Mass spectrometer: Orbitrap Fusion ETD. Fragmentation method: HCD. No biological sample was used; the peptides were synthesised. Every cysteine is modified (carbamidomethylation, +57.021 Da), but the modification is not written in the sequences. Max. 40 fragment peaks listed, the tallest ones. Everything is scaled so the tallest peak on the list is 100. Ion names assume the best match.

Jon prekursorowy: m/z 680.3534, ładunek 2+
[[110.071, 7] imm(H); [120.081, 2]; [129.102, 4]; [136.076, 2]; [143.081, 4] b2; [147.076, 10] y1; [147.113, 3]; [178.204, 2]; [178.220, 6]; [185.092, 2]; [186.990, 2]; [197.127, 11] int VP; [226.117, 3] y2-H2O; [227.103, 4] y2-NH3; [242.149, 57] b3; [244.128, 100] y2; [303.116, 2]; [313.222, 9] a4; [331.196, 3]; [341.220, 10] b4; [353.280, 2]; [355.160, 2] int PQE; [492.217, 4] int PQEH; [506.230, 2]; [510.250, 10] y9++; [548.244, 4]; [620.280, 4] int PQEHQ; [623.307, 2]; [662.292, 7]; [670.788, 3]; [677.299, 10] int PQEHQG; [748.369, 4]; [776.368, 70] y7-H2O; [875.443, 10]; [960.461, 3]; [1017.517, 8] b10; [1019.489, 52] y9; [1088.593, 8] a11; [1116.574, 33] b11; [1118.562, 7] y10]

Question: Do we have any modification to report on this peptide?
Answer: No modification to report.

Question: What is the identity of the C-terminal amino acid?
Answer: Q (glutamine).

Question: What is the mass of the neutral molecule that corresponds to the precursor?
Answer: By the relation M = (m/z − 1.00728) × 2, M is 1358.692 Da.

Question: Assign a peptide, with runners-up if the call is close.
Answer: AAVVPQEHQGVPQ (prob. 99%)

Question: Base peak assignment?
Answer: The m/z 244.128 peak is y2, meaning the last 2 residues (PQ), charge 1+.

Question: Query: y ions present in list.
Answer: y1, y2, y9 and y10.